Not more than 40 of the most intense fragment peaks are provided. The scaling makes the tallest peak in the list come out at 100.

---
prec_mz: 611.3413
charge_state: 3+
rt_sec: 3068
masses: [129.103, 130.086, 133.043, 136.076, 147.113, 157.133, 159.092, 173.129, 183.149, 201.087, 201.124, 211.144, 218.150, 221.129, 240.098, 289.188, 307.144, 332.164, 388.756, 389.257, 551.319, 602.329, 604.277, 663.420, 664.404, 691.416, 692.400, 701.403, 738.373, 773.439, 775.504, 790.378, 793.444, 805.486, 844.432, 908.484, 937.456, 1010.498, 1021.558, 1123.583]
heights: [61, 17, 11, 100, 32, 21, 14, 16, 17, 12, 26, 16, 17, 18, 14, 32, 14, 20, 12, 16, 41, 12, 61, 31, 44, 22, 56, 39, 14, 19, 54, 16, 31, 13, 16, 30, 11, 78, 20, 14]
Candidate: QEIKPLIGC(+57.02)ELYVAAK
Match confidence: 0.99
Mods: carbamidomethylation on C9 | Precursor error: +5.8 ppm | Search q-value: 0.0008 | Source protein: DNA polymerase III subunit alpha (dnaE, A0A0B7GS92) | Precursor neutral mass: 1831.002 Da | Order taken from the database: Q1-L6, G8-C9, Y12-V13
Peak labels:
136.076 → immonium Y
1010.498 → y9
129.103 → y1-H2O
692.400 → b6-NH3
664.404 → y6
551.319 → y5
289.188 → y3
147.113 → y1
793.444 → y7
201.124 → y2-NH3
691.416 → b6-H2O
1021.558 → b9-H2O
183.149 → int(PL-CO)
218.150 → y2
130.086 → y1-NH3
211.144 → int(PL)
1123.583 → y10
240.098 → b2-H2O
805.486 → b7-NH3
133.043 → immonium C(cam)

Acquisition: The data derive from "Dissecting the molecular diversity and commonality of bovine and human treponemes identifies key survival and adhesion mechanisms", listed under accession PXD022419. Conditions of this sample: organism: Treponema phagedenis; material: cell pellet. Proteins were subjected to digestion with trypsin. Instrument for these spectra: Q Exactive.